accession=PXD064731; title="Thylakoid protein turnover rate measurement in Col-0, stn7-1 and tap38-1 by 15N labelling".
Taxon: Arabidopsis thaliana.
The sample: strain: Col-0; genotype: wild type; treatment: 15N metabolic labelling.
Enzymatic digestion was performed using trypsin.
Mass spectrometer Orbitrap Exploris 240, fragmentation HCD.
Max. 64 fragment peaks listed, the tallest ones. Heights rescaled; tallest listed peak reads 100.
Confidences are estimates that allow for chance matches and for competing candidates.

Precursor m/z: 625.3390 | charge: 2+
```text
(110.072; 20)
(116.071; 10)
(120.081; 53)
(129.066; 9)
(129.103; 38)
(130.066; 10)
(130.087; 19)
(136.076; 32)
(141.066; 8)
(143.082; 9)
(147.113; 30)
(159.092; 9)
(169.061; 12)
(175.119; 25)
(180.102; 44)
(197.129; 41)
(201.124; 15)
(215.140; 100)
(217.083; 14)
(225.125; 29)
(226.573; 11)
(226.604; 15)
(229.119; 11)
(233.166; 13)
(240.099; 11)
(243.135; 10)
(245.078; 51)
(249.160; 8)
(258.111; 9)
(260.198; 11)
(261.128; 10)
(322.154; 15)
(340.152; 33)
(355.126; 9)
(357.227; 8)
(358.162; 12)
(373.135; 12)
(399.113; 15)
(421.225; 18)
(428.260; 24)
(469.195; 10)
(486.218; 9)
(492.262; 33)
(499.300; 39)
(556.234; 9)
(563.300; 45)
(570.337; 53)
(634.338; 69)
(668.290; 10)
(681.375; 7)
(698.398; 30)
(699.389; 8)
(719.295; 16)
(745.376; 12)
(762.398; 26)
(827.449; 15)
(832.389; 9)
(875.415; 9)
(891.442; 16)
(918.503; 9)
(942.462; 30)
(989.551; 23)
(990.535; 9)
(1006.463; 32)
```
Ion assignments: [(147.113, "y1 +K"), (260.198, "y2 +L"), (918.503, "y8"), (989.551, "y9 +A"), (261.128, "b2 +IM[Oxidation]"), (129.103, "y1-H2O"), (130.087, "y1-NH3"), (197.129, "b2-CH4SO")]
Peptide matches:
#1 IM[Oxidation]AQC[Carbamidomethyl]SAVLLK: fairly high, 90%
Bond coverage: 4 of 10; Precursor neutral mass: 1248.663 Da; Order taken from the database: I1-M2, Q4-L9
Probably co-isolated: ELDEQAAAVM[Oxidation]R, 2+, precursor 624.80. Ions: y1 175.119, b2 243.135, y2 322.154, b3 358.162, y3 421.225, y4 492.262, y5 563.300, y6 634.338, y7 762.398, y8 891.442, y9 1006.463